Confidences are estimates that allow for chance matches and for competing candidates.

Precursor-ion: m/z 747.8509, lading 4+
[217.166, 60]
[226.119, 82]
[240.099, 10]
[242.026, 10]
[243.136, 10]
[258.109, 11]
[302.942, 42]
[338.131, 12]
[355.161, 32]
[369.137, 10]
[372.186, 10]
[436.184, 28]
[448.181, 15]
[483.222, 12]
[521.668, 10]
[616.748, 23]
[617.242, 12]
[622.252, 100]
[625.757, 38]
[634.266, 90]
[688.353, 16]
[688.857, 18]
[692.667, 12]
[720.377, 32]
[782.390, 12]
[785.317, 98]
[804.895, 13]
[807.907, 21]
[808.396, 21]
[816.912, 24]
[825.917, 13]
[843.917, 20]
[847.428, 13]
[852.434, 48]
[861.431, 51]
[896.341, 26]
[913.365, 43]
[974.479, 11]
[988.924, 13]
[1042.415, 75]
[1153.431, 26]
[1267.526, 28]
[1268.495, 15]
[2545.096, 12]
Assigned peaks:
ion	m/z
y4	436.18
y6 +GE	622.25
y7 +Y	785.32
y8 +Q	913.37
y9 +E	1042.42
y11 +PQ	1267.53
y11(2+)	634.27
b12(2+)	688.35
b14(2+) +TS	782.39
b15(2+) +S	825.92
b16(2+) +A	861.43
b19(3+) +PQE	692.67
y8-NH3	896.34
y8-H2O(2+)	448.18
y10-NH3	1153.43
y11-NH3(2+)	625.76
b15-H2O(2+)	816.91
b16-H2O(2+)	852.43
internal-PQ	226.12
internal-QE-H2O	240.10
internal-LE	243.14
internal-QE	258.11
internal-PQE	355.16
internal-PQEQ	483.22
b12(2+) isotope	688.86
Proposed sequence: FGDKDSKLLLEETSSAPQEQYGECGEK - strong
Chemical formula: C127H198N32O49S
Bond coverage: 9 of 26
Protein's organism: Homo sapiens
Stretches of unproven order: F1-E12, T13-S14, P17-Q18, G22-E23, C24-K27

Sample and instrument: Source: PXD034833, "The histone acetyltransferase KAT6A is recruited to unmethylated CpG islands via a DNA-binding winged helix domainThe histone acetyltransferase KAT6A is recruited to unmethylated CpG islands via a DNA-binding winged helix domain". Species sampled: Homo sapiens. Recorded for this sample: strain: HEK293; material: cells; extract: FLAG immunoprecipitation. The peptides result from digestion with trypsin. Acquired on Q Exactive HF with HCD.